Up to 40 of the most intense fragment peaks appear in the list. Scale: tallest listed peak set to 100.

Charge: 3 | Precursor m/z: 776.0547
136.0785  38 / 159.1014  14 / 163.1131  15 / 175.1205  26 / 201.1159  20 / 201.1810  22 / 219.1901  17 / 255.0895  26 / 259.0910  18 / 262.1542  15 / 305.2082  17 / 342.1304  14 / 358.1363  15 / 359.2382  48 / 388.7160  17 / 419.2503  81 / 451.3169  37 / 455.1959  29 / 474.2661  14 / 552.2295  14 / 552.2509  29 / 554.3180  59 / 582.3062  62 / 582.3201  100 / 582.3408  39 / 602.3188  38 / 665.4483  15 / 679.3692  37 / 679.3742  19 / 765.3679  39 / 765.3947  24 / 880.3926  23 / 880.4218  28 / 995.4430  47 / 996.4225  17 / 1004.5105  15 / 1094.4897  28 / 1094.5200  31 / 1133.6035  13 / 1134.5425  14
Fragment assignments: y1 +R at 175.1205, y3 +AL at 359.2382, y4 +D at 474.2661, y6 +GA at 602.3188, y7 +Y at 765.3947, y8 +D at 880.4218, y9 +D at 995.4430, y10 +V at 1094.5200, b1 +(+304.21)-N at 419.2503, b2 +Y at 582.3201, b3 +P at 679.3692, b6 +PPM at 1004.5105, a2 at 554.3180, int(PPME) at 455.1959, int(PPPME) at 552.2509, imm Y at 136.0785
Likeliest peptide: (+304.21)-NYPPPMEVVDDYGADALR (firm)
Chemical formula: C96[13C]7H156N25[15N]O33S
Monoisotopic mass: 2325.1254 Da
Explained intensity: 55%
Bond coverage: 12 of 17
Residues the ladder does not order: P4-M6, E7-V8, G13-A14, A16-L17

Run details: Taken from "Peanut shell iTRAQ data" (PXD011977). Sampled organism(s): Arachis hypogaea. Peptides were generated by digestion with trypsin. Instrument | TripleTOF 5600.